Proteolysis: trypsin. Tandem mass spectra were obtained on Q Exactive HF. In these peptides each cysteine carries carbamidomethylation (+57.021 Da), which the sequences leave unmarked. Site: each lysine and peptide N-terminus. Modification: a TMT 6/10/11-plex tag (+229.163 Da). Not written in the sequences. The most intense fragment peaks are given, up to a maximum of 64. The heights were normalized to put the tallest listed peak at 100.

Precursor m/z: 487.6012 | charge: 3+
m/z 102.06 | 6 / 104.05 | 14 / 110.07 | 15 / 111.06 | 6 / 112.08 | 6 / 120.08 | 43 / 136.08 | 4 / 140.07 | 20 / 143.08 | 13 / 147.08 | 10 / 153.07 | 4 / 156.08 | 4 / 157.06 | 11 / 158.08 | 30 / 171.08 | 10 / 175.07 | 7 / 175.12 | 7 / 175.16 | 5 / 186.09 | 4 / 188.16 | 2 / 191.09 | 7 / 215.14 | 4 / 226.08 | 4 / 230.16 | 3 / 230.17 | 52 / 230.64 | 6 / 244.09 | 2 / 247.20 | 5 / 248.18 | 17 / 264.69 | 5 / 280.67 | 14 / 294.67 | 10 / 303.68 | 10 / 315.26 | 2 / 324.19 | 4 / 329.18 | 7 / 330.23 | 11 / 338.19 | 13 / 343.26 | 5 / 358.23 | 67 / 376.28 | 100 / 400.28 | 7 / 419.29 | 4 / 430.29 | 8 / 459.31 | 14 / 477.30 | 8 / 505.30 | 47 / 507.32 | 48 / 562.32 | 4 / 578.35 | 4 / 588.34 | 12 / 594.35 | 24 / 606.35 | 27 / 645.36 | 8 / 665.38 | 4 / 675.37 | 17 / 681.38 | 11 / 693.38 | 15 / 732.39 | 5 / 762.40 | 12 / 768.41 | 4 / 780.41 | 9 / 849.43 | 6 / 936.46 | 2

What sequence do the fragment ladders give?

The 3+ precursor at m/z 487.6012 corresponds to a neutral mass of 1459.782 Da.

In the y series, reading runs from the C-terminus and begins at water plus a proton (19.018):
y1 376.28: +357.26 = K(+229.16)
y2 507.32: +131.04 = M
y3 594.35: +87.03 = S
y4 681.38: +87.03 = S
y5 768.41: +87.03 = S
Mass difference, last y ion to MH+: 692.38 = a gap, left open

Start at 1.007 (a proton) and follow the b series from the N-terminus:
b1 358.23: +357.22 = Q with the terminal +229.16
b2 505.30: +147.07 = F
b3 606.35: +101.05 = T
b4 693.38: +87.03 = S
b5 780.41: +87.03 = S

Matched to QFTSSSSMK, 1459.775 Da calc.

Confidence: very high
Peak labels: {"104.05": "imm(M)", "120.08": "imm(F)", "147.08": "int. SS-CO", "157.06": "int. SS-H2O", "175.07": "int. SS", "230.17": "whole tag", "330.23": "a1", "358.23": "b1", "376.28": "y1", "477.30": "a2", "505.30": "b2", "507.32": "y2", "578.35": "a3", "588.34": "b3-H2O", "594.35": "y3", "606.35": "b3", "665.38": "a4", "675.37": "b4-H2O", "681.38": "y4", "693.38": "b4", "762.40": "b5-H2O", "768.41": "y5", "780.41": "b5", "849.43": "b6-H2O", "936.46": "b7-H2O"}